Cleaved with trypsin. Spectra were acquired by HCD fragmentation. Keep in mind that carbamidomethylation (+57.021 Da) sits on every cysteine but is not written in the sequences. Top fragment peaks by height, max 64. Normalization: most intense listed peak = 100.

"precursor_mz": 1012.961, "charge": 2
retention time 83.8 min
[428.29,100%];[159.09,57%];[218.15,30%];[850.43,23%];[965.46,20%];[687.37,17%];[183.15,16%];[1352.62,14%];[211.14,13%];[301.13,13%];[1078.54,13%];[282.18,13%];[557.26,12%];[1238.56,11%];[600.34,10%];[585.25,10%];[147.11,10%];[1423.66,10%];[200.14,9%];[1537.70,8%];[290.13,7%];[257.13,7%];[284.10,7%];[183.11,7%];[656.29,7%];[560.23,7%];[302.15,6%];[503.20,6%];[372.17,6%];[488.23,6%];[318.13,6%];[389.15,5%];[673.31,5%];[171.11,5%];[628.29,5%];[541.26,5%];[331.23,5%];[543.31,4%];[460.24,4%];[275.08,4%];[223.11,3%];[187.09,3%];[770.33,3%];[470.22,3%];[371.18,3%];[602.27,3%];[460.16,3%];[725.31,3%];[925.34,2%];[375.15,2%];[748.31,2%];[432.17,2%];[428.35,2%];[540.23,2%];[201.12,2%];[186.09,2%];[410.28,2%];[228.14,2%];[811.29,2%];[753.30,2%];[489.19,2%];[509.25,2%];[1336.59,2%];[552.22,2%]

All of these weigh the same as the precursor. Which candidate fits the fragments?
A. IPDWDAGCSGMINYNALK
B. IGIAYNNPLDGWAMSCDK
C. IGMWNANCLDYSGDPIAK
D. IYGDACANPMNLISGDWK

C fits best. The counts of b and y ions that match are 3 for A, 2 for B, 18 for C and 1 for D.

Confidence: 99%
Identified fragments: {"147.11": "y1 +K", "218.15": "y2 +A", "331.23": "y3 +I", "428.29": "y4 +P", "543.31": "y5 +D", "600.34": "y6 +G", "687.37": "y7 +S", "850.43": "y8 +Y", "965.46": "y9 +D", "1078.54": "y10 +L", "1238.56": "y11 +C", "1352.62": "y12 +N", "1423.66": "y13 +A", "1537.70": "y14 +N", "171.11": "b2 +IG", "302.15": "b3 +M", "488.23": "b4 +W", "673.31": "b6 +NA", "200.14": "y2-H2O", "201.12": "y2-NH3", "410.28": "y4-H2O", "470.22": "b4-H2O", "585.25": "b5-NH3", "656.29": "b6-NH3", "770.33": "b7-NH3", "460.24": "a4", "183.15": "int PI-CO", "186.09": "int NA", "211.14": "int PI", "275.08": "int NC", "282.18": "int PIA", "290.13": "int MW-CO", "301.13": "int WN", "318.13": "int MW", "372.17": "int WNA", "375.15": "int GMW", "389.15": "int CLD", "432.17": "int MWN", "460.16": "int NANC", "489.19": "int GMWN", "159.09": "imm(W)"}